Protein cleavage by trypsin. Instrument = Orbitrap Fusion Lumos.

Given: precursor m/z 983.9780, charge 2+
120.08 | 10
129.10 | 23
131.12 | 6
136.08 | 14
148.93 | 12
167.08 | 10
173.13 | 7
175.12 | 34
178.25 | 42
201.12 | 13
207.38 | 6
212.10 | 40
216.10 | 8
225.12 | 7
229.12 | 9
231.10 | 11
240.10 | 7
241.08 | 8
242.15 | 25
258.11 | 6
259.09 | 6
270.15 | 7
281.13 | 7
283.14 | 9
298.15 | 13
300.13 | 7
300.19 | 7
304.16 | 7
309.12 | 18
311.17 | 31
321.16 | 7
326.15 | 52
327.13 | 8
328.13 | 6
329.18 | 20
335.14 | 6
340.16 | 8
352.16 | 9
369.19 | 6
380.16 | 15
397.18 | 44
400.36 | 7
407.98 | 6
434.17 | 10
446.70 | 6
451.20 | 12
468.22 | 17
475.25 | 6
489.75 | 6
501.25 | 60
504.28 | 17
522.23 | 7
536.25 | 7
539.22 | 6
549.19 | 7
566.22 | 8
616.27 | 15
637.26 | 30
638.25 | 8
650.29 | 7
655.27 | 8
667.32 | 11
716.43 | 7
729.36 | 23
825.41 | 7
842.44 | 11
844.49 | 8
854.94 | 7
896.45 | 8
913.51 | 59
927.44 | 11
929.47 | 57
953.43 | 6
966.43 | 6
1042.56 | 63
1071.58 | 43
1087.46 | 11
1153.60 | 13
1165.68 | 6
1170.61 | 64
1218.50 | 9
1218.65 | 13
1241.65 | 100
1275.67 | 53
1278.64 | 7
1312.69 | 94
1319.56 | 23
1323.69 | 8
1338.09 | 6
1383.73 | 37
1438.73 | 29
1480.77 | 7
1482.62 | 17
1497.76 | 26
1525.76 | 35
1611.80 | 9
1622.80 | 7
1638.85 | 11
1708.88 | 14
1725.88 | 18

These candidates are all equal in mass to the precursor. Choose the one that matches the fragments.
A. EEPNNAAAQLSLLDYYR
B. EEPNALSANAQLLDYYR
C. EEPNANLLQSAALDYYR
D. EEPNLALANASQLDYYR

Answer: A, EEPNNAAAQLSLLDYYR. Matched fragment ions of the b and y series: 17 for A, 10 for B, 11 for C and 9 for D.

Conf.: confident
Assigned peaks:
- 1241.65: y10
- 1312.69: y11
- 1170.61: y9
- 1042.56: y8
- 501.25: y3
- 929.47: y7
- 326.15: PNN internal
- 397.18: PNNA internal
- 212.10: PN internal
- 1383.73: y12
- 175.12: y1
- 311.17: QLS-H2O internal
- 637.26: b6-H2O
- 1497.76: y13
- 242.15: QL internal
- 729.36: y5
- 329.18: QLS internal
- 468.22: PNNAA internal
- 616.27: y4
- 136.08: imm. Y
- 1708.88: y15
- 201.12: LS internal
- 1153.60: y9-NH3
- 842.44: y6
- 231.10: a2
- 229.12: LD internal
- 1611.80: y14
- 327.13: YY internal
- 241.08: b2-H2O
- 655.27: b6
- 566.22: b5-H2O
- 854.94: y15++
- 825.41: y6-NH3
- 321.16: y2-NH3
- 173.13: LS-CO internal
- 300.13: NNA internal
- 259.09: b2